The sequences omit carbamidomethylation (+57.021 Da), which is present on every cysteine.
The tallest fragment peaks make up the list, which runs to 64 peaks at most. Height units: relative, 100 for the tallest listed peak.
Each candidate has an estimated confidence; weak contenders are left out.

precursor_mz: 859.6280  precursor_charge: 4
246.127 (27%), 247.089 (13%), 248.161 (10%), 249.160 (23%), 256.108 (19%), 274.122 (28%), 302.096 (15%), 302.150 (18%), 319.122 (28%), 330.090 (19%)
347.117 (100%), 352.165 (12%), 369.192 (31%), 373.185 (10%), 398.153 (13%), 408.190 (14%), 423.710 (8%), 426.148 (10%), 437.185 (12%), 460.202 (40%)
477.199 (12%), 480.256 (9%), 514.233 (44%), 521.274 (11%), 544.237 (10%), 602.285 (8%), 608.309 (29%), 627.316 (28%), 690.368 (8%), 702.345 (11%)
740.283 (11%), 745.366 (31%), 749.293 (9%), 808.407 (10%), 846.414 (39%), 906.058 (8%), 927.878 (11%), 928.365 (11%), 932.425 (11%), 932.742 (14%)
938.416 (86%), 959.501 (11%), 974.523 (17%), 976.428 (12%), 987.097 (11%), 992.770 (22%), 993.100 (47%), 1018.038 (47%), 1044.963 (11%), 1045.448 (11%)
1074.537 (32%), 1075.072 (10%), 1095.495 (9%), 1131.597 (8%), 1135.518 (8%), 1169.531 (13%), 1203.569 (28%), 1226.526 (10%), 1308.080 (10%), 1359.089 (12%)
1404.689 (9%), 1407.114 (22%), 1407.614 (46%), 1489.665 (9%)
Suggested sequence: WCIYPTYDFTHCLCDSIEDITHSLCTK 99%
Elemental formula: C150H219N37O48S4 | Mass error: +3.3 ppm | Matched intensity: 61% | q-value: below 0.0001 | Measured neutral mass: 3434.483 Da
Labelled peaks:
246.127 int. CI-CO
248.161 y2
274.122 int. CI
319.122 a2
347.117 b2
373.185 y6²⁺
408.190 y3
423.710 y7²⁺
437.185 int. CIY
460.202 b3
477.199 int. PTYD
480.256 y8²⁺
521.274 y4
602.285 y10²⁺
608.309 y5
702.345 y12²⁺
745.366 y6
846.414 y7
906.058 y22³⁺
938.416 y23³⁺
959.501 y8
976.428 y16²⁺
992.770 y24³⁺
993.100 y24³⁺ 13C
1044.963 y17²⁺
1074.537 y9
1095.495 y18²⁺
1203.569 y10
1226.526 y20²⁺
1308.080 y21²⁺
1407.114 y23²⁺
1407.614 y23²⁺ 13C

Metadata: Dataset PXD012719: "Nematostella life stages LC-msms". This sample is of Nematostella vectensis origin. The proteins were cleaved with trypsin. Fragmentation: HCD; instrument: Q Exactive.